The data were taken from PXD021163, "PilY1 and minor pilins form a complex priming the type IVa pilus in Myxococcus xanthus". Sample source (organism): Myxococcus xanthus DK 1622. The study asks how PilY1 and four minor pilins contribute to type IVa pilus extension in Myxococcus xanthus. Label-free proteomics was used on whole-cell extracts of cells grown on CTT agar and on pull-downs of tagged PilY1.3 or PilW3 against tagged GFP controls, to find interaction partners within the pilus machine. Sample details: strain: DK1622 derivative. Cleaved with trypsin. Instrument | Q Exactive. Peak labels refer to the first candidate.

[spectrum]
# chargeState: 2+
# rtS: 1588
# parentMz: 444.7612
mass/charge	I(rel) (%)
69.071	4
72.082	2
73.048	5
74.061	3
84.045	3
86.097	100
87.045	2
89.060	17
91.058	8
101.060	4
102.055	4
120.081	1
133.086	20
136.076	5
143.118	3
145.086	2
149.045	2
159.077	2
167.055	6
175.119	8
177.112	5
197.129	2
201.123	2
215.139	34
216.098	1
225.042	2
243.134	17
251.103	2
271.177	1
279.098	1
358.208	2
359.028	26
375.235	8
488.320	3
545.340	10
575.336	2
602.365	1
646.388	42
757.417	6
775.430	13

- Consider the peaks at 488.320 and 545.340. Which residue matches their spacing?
  Between the peaks lies a gap of 57.020, matching glycine (G), for which the residue mass is 57.021.

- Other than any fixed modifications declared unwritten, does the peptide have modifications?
  No.

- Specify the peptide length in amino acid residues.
  8 residues.

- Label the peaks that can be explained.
  175.119 y1 +R | 375.235 y3 +SL | 488.320 y4 +I | 545.340 y5 +G | 646.388 y6 +T | 775.430 y7 +E | 243.134 b2 +IE | 271.177 y2-NH3 | 358.208 y3-NH3 | 757.417 y7-H2O | 215.139 a2 | 159.077 internal TG | 201.123 internal IS | 74.061 imm(T) | 84.045 imm(E-H2O) | 86.097 imm(L/I) | 102.055 imm(E)

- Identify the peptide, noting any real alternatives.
  IETGISLR
Posterior probability: 99%

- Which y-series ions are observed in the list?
  y1, y3, y4, y5, y6 and y7.